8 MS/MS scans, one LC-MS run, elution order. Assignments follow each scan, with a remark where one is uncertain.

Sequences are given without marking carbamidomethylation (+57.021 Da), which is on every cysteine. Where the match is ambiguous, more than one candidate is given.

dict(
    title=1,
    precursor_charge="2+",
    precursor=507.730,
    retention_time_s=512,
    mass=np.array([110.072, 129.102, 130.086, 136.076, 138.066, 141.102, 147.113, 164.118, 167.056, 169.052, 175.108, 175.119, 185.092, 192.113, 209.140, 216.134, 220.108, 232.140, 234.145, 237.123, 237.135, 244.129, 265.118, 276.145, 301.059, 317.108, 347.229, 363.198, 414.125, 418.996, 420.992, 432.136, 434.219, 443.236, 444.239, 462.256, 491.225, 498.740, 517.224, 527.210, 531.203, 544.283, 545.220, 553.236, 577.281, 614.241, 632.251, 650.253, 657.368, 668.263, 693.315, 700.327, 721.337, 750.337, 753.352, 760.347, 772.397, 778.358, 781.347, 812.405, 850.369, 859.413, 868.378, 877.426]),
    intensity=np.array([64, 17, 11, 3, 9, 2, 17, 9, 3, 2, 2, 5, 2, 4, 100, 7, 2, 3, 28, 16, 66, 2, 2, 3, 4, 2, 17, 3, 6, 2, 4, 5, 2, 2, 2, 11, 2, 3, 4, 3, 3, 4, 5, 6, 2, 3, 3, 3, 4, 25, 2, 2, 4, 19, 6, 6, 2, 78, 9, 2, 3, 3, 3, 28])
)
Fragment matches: 136.076 imm. Y; 175.119 y1; 237.123 a2; 265.118 b2; 363.198 y3; 693.315 y6; 750.337 y7
Proposed peptides:
1. TYGSQDSTR - probable
Modified residues: none
Calculated mass: 1013.4414 Da
Explained intensity: 8%
Likely also present: HVGGSDDLSK [z=2] - 147.113 y1; 234.145 y2; 237.135 b2; 347.229 y3; 462.256 y4; 553.236 b6; 577.281 y5; 668.263 b7; 721.337 y7; 778.358 y8; 781.347 b8; 868.378 b9; 877.426 y9

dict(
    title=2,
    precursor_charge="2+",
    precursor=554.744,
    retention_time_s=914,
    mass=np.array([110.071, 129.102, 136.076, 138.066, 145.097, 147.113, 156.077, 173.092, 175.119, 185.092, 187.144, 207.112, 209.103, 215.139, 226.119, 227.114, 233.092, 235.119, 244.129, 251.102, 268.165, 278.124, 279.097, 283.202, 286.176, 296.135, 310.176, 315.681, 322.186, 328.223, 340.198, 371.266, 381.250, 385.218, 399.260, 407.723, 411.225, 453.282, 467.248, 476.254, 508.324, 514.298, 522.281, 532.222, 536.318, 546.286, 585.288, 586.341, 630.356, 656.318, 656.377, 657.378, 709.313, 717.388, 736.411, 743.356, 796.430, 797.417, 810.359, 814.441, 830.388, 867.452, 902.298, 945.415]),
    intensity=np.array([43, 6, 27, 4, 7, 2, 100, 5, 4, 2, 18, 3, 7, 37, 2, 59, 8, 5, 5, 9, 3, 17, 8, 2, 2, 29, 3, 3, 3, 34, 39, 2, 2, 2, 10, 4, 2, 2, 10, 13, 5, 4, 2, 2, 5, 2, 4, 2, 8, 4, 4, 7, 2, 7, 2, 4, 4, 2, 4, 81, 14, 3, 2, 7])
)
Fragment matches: 129.102 y1-H2O; 136.076 imm. Y; 147.113 y1; 251.102 a2; 279.097 b2; 310.176 y2; 411.225 y3; 585.288 y5; 656.318 y6; 743.356 y7; 830.388 y8; 945.415 y9
Proposed peptides:
1. YDSSASSTYK - probable
Modified residues: none
Calculated mass: 1107.4720 Da
Explained intensity: 13%

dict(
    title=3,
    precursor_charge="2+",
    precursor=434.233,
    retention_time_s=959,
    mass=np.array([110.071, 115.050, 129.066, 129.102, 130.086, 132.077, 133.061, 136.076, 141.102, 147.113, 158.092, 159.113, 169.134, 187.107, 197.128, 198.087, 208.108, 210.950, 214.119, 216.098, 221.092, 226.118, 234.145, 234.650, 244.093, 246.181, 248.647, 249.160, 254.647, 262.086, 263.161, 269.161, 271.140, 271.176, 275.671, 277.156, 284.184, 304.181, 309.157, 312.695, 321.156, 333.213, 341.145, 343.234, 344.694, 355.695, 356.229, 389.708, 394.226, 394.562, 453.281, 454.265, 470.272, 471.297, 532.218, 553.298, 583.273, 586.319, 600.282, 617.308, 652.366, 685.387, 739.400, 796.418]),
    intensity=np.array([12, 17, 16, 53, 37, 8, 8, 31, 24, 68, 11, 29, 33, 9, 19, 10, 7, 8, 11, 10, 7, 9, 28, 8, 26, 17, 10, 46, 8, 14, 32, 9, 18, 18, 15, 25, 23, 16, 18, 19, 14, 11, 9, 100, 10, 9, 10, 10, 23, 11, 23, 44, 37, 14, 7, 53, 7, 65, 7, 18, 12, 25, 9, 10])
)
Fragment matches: 129.066 b2; 129.102 y1-H2O; 130.086 y1-NH3; 136.076 imm. Y; 147.113 y1; 198.087 b3-H2O; 216.098 b3; 234.145 y2; 333.213 y3; 389.708 y8-H2O 2+; 553.298 y5; 652.366 y6; 739.400 y7; 796.418 y8
Proposed peptides:
1. AGSVGYVSK - confident
Modified residues: none
Calculated mass: 866.4498 Da
Explained intensity: 27%

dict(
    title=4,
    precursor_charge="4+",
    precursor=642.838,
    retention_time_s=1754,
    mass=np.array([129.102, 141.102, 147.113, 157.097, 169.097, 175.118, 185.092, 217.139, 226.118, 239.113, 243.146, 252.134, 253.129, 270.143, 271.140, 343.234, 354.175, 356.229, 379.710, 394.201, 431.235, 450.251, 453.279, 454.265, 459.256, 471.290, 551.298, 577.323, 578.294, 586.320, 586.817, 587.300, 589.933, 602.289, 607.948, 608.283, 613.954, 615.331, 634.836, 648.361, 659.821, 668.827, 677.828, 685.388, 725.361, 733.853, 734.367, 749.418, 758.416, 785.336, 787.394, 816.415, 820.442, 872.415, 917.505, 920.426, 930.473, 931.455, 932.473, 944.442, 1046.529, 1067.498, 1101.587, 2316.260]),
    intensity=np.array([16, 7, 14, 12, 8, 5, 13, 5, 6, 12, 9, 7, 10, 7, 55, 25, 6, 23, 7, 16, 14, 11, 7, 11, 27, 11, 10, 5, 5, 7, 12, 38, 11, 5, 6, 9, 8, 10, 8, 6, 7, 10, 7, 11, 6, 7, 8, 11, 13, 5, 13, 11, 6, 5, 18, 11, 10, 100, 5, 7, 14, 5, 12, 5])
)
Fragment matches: 129.102 y1-H2O; 147.113 y1; 252.134 TPA-H2O internal; 270.143 TPA internal; 354.175 b2-H2O; 450.251 y9-H2O 2+; 459.256 y9 2+; 551.298 y11 2+; 577.323 y5; 648.361 y6; 668.827 b12-H2O 2+; 677.828 b12 2+; 725.361 b13-H2O 2+; 734.367 b13 2+; 749.418 y7; 820.442 y8; 917.505 y9; 1067.498 b9-H2O; 1101.587 y11
Proposed peptides:
1. EK[+114.0429]NADKPSTPATLPSPATASTNKK - likely
2. EKNADK[+114.0429]PSTPATLPSPATASTNKK - unlikely

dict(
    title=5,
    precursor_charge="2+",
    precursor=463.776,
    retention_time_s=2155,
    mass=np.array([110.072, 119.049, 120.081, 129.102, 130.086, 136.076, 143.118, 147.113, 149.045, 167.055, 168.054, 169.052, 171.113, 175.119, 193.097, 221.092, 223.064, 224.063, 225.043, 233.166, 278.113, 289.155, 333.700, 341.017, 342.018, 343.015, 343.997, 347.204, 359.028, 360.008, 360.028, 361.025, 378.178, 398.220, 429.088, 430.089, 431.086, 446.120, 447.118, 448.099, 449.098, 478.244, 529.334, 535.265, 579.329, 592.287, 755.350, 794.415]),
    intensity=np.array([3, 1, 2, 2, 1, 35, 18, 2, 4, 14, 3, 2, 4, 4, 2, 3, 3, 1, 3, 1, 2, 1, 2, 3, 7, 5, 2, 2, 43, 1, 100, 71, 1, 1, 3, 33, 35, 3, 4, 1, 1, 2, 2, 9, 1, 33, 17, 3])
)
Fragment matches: 110.072 imm. H; 120.081 imm. F; 129.102 y1-H2O; 130.086 y1-NH3; 147.113 y1; 233.166 a2; 333.700 y6 2+; 398.220 b3; 529.334 y5
Proposed peptides:
1. FLHPTLAK - probable
Modified residues: none
Calculated mass: 925.5385 Da
Explained intensity: 3%

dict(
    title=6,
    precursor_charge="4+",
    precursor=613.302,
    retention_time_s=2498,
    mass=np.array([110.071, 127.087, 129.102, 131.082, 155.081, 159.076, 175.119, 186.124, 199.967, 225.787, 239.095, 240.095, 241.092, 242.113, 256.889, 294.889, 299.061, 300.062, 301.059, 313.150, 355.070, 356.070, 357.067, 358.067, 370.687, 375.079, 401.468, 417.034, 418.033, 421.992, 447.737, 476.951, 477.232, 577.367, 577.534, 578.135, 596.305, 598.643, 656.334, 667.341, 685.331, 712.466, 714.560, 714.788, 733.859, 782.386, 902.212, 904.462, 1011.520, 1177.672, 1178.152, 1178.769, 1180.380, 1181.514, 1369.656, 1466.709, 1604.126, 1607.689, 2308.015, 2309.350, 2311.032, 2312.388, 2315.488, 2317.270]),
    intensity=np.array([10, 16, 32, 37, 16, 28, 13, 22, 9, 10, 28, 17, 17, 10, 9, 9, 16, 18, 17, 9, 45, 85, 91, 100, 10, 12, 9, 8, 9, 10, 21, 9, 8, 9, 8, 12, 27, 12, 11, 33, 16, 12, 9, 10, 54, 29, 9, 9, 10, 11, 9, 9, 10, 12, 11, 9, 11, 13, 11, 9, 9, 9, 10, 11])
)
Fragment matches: 129.102 y1-H2O; 131.082 a2; 159.076 b2; 242.113 PGS internal; 313.150 PGSA internal; 596.305 y6; 656.334 b8; 667.341 y7; 685.331 y12 2+; 733.859 y13 2+; 782.386 y14 2+; 1369.656 y12; 1466.709 y13
Proposed peptides:
1. SAGKPGSASSGPPPMMTK[+114.0429]AGGYTAK - probable
Modified residues: a diglycine remnant of ubiquitin on K18
Calculated mass: 2449.1730 Da
Explained intensity: 26%

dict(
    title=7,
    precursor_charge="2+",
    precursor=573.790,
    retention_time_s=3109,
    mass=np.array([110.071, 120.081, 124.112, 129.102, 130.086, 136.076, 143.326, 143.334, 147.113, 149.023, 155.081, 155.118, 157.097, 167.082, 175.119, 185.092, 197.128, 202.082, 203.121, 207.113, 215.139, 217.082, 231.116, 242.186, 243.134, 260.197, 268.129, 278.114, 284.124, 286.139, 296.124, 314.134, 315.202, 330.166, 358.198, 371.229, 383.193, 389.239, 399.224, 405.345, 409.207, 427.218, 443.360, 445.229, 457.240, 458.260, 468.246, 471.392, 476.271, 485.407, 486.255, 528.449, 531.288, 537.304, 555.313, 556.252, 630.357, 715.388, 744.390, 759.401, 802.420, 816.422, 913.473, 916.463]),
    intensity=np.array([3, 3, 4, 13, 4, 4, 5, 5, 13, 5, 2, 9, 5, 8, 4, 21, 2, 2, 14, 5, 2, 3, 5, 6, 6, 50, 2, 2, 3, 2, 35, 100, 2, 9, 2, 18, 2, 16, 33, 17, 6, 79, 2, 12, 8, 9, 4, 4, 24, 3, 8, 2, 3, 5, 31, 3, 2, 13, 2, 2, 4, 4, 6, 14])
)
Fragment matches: 175.119 y1; 203.121 a2; 231.116 b2; 358.198 y6 2+; 715.388 y6; 802.420 y7; 916.463 y8
Proposed peptides:
1. VMNSPSWVAR - probable
Modified residues: none
Calculated mass: 1145.5652 Da
Explained intensity: 8%

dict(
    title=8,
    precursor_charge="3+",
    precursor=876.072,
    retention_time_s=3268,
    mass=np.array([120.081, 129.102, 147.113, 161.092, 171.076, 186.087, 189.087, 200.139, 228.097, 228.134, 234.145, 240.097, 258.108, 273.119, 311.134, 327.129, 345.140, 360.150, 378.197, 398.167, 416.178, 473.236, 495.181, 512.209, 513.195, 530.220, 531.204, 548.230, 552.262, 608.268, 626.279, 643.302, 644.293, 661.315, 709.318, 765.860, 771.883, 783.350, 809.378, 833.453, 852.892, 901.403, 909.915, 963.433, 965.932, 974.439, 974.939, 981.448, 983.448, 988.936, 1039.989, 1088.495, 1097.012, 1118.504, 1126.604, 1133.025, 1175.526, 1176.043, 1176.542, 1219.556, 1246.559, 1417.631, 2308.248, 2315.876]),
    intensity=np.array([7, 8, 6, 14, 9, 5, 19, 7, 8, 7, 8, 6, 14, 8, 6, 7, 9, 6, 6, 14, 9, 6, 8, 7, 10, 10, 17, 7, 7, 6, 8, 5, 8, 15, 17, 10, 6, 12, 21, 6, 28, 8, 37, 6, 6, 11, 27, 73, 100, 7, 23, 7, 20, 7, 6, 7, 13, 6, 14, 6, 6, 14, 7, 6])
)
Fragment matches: 120.081 imm. F; 129.102 y1-H2O; 147.113 y1; 161.092 y3 2+; 171.076 b2-H2O; 186.087 AN internal; 189.087 b2; 200.139 NI-CO internal; 228.134 NI internal; 234.145 y2; 258.108 b3-H2O; 273.119 SAN internal; 345.140 b4-H2O; 360.150 SSAN internal; 378.197 y4; 416.178 b5-H2O; 530.220 b6-H2O; 531.204 b6-NH3; 548.230 b6; 552.262 y6; 643.302 b7-H2O; 644.293 b7-NH3; 661.315 b7; 709.318 y16 2+; 765.860 y17 2+; 783.350 y9; 809.378 y18 2+; 852.892 y19 2+; 901.403 y20-NH3 2+; 909.915 y20 2+; 963.433 y11-H2O; 974.439 y21-H2O 2+; 974.939 y21-NH3 2+; 981.448 y11; 983.448 y21 2+; 1039.989 y22 2+; 1088.495 y23-NH3 2+; 1097.012 y23 2+; 1118.504 y12; 1175.526 y13; 1176.043 y25 2+; 1176.542 y25 2+ iso1; 1219.556 y26 2+; 1246.559 y14; 1417.631 y16
Proposed peptides:
1. TSSSANIFNSSLGNAGHPTGSSSSGSSK - confident
Modified residues: none
Calculated mass: 2625.1903 Da
Explained intensity: 83%

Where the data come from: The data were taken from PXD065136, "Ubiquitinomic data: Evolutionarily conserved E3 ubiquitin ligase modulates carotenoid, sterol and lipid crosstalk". Source species: Phaffia rhodozyma. Sample details: strain: CBS 6938; material: cells; time: 12 h culture; extract: K-ε-GG ubiquitin remnant peptide enrichment. Protease used: trypsin. Spectra from Q Exactive HF-X, fragmentation method HCD.